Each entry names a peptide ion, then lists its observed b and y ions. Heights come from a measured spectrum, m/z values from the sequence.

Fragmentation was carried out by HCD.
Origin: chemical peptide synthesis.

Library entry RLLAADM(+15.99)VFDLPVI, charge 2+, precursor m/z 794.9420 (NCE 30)
132.102 (3.2) [y1] 231.170 (5.9) [y2] 328.223 (100.0) [y3] 383.277 (5.0) [b3] 394.210 (21.2) [b7++] 441.307 (5.6) [y4] 443.744 (10.0) [b8++] 454.314 (7.1) [b4] 517.279 (4.8) [b9++] 525.351 (3.3) [b5]
574.792 (17.8) [b10++] 640.378 (9.9) [b6] 787.413 (19.2) [b7] 886.482 (16.8) [b8] 1033.550 (4.4) [b9] 1148.577 (73.6) [b10] 1261.661 (79.1) [b11]

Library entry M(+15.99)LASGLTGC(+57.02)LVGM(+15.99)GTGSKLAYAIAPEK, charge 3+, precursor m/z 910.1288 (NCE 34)
147.113 (18.4) [y1] 261.127 (72.5) [b2] 276.155 (9.2) [y2] 332.164 (45.8) [b3] 373.208 (100.0) [y3] 444.245 (44.2) [y4] 476.217 (4.7) [b5] 557.329 (5.8) [y5] 589.301 (3.7) [b6] 624.353 (4.0) [y12++]
628.366 (9.9) [y6] 791.430 (10.4) [y7] 805.416 (7.6) [y16++] 862.467 (10.8) [y8] 975.551 (7.1) [y9] 1020.485 (5.9) [b10] 1070.542 (7.9) [y21++] 1247.699 (4.9) [y12] 1405.769 (7.5) [y14] 1609.825 (7.7) [y16]

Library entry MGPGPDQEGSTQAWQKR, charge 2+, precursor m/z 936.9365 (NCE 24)
175.119 (6.9) [y1] 431.272 (3.1) [y3] 555.223 (17.8) [b6] 617.352 (6.5) [y4] 683.282 (3.1) [b7] 688.389 (2.6) [y5] 765.868 (15.0) [y13++] 812.324 (7.4) [b8] 842.906 (100.0) [y15++] 871.416 (22.0) [y16++]
917.495 (2.3) [y7] 1061.549 (13.2) [y9] 1190.591 (3.7) [y10] 1256.521 (2.7) [b13] 1318.650 (15.0) [y11]

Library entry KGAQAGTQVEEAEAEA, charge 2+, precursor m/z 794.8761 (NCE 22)
219.098 (13.7) [y2] 257.161 (1.3) [b3] 290.135 (19.2) [y3] 385.219 (4.7) [b4] 419.177 (8.1) [y4] 421.230 (1.1) [b9++] 456.257 (5.7) [b5] 485.751 (4.7) [b10++] 490.214 (5.6) [y5] 513.278 (2.8) [b6]
550.273 (27.0) [b11++] 585.791 (47.7) [b12++] 614.326 (5.1) [b7] 619.257 (3.4) [y6] 650.312 (100.0) [b13++] 685.831 (84.2) [b14++] 742.384 (9.6) [b8] 748.300 (3.8) [y7] 750.352 (58.1) [b15++] 841.453 (20.2) [b9]
847.368 (1.8) [y8] 970.495 (17.0) [b10] 975.427 (0.6) [y9] 1099.538 (20.0) [b11] 1170.575 (23.3) [b12] 1204.533 (0.9) [y12] 1299.618 (27.2) [b13] 1370.655 (17.9) [b14]

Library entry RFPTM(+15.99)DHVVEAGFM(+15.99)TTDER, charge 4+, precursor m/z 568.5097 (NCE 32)
175.119 (13.0) [y1] 260.622 (3.1) [y4++] 304.162 (50.1) [y2] 384.663 (4.2) [y6++] 419.188 (17.7) [y3] 451.203 (36.0) [b7++] 500.737 (37.7) [b8++] 520.236 (28.2) [y4] 550.271 (40.3) [b9++] 614.793 (47.5) [b10++]
621.284 (52.6) [y5] 650.311 (37.2) [b11++] 678.822 (100.0) [b12++] 752.356 (18.4) [b13++] 764.340 (5.7) [b6] 768.319 (13.2) [y6] 901.398 (5.3) [b7] 1000.467 (7.6) [b8]

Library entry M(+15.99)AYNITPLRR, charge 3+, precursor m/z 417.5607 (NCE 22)
175.119 (6.9) [y1] 219.080 (16.1) [b2] 271.182 (13.6) [y4++] 321.706 (15.3) [y5++] 378.248 (19.7) [y6++] 382.143 (5.4) [b3] 435.269 (57.0) [y7++] 516.801 (100.0) [y8++] 541.357 (7.8) [y4] 552.320 (54.2) [y9++]
609.270 (3.2) [b5]

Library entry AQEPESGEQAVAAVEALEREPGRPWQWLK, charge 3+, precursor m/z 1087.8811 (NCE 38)
147.113 (17.6) [y1] 200.103 (100.0) [b2] 329.146 (20.7) [b3] 699.294 (13.9) [b7] 726.897 (18.7) [y11++] 857.467 (17.0) [y6] 883.478 (21.6) [y14++] 1033.052 (10.9) [y17++] 1068.571 (23.4) [y18++] 1118.105 (24.2) [y19++]
1153.624 (32.2) [y20++] 1167.642 (30.4) [y9] 1217.653 (17.6) [y21++] 1296.685 (10.2) [y10] 1310.685 (17.9) [y23++] 1354.201 (21.7) [y24++] 1452.786 (12.0) [y11] 1467.249 (22.3) [y26++]

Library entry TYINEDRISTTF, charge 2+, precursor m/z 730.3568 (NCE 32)
166.086 (25.3) [y1] 265.118 (100.0) [b2] 267.134 (33.3) [y2] 368.182 (1.8) [y3] 378.202 (5.9) [b3] 446.712 (1.4) [b7++] 492.245 (1.7) [b4] 503.254 (0.5) [b8++] 546.770 (0.5) [b9++] 568.298 (0.4) [y5]
598.301 (0.3) [y10++] 621.288 (1.8) [b5] 724.399 (14.2) [y6] 736.315 (0.3) [b6] 839.426 (18.6) [y7] 892.416 (10.9) [b7] 968.468 (19.8) [y8] 1005.500 (4.9) [b8] 1082.511 (72.6) [y9] 1092.532 (8.4) [b9]
1193.580 (6.8) [b10] 1195.595 (56.6) [y10] 1294.627 (2.6) [b11] 1358.659 (1.7) [y11]

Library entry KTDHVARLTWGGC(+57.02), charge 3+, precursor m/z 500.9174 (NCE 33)
179.048 (100.0) [y1] 230.150 (1.2) [b2] 236.070 (33.5) [y2] 241.622 (1.8) [b4++] 291.156 (0.6) [b5++] 293.091 (6.5) [y3] 326.674 (0.2) [b6++] 345.177 (4.9) [b3] 404.725 (3.9) [b7++] 461.267 (3.3) [b8++]
479.171 (1.6) [y4] 482.236 (7.3) [b4] 511.791 (8.9) [b9++] 578.788 (0.7) [y10++] 581.304 (2.5) [b5] 604.830 (6.0) [b10++] 633.341 (13.6) [b11++] 636.301 (0.4) [y11++] 652.341 (0.5) [b6] 661.852 (23.1) [b12++]
686.825 (0.9) [y12++] 808.442 (0.4) [b7] 849.404 (1.0) [y7] 920.441 (2.7) [y8] 1019.509 (0.7) [y9] 1022.574 (1.2) [b9]

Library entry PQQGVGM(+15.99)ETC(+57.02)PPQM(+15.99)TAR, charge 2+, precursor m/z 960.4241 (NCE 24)
175.119 (9.6) [y1] 226.119 (15.9) [b2] 347.204 (8.3) [y3] 354.177 (35.4) [b3] 411.199 (7.1) [b4] 510.267 (32.5) [b5] 714.324 (8.2) [b7] 719.350 (8.2) [y6] 816.403 (100.0) [y7] 843.367 (8.4) [b8]
847.868 (34.7) [y15++] 911.898 (7.0) [y16++] 944.414 (11.1) [b9] 976.434 (18.7) [y8] 1077.482 (15.6) [y9] 1104.445 (35.0) [b10] 1206.524 (13.8) [y10] 1410.581 (23.1) [y12]

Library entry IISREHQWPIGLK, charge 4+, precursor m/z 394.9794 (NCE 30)
147.113 (94.8) [y1] 159.113 (3.6) [y3++] 227.175 (17.0) [b2] 260.197 (28.6) [y2] 264.181 (18.9) [y5++] 317.218 (100.0) [y3] 350.854 (3.4) [b8+++] 357.221 (2.9) [y6++] 368.709 (11.7) [b6++] 421.250 (2.9) [y7++]
430.302 (27.8) [y4] 432.738 (58.4) [b7++] 450.914 (3.7) [y11+++] 488.609 (16.2) [y12+++] 525.778 (29.2) [b8++] 527.355 (75.1) [y5] 574.304 (20.5) [b9++] 659.357 (3.7) [b11++] 675.867 (8.8) [y11++] 713.434 (12.4) [y6]
736.410 (34.2) [b6] 864.469 (20.2) [b7] 1050.548 (3.1) [b8]

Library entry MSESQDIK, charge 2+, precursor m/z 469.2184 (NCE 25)
147.113 (6.6) [y1] 219.080 (21.4) [b2] 260.197 (19.0) [y2] 348.122 (2.2) [b3] 360.182 (0.3) [y6++] 375.224 (3.2) [y3] 403.698 (2.6) [y7++] 435.154 (1.1) [b4] 503.282 (2.8) [y4] 563.213 (0.4) [b5]
590.314 (23.4) [y5] 678.240 (4.7) [b6] 719.357 (45.8) [y6] 791.324 (0.5) [b7] 806.389 (100.0) [y7]

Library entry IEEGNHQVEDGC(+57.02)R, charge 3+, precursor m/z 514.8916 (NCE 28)
175.119 (15.3) [y1] 243.134 (38.5) [b2] 335.150 (42.6) [y2] 392.171 (15.7) [y3] 404.683 (8.2) [b7++] 429.198 (15.3) [b4] 507.198 (16.0) [y4] 586.249 (25.4) [y10++] 636.241 (15.3) [y5] 650.770 (100.0) [y11++]
715.292 (88.4) [y12++]

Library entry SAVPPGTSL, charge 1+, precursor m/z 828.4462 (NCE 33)
159.076 (1.0) [b2] 219.134 (0.9) [y2] 258.145 (2.4) [b3] 355.198 (0.7) [b4] 452.250 (0.4) [b5] 474.256 (14.1) [y5] 509.272 (0.4) [b6] 571.309 (100.0) [y6] 610.320 (1.3) [b7] 670.377 (0.7) [y7]
697.352 (0.9) [b8]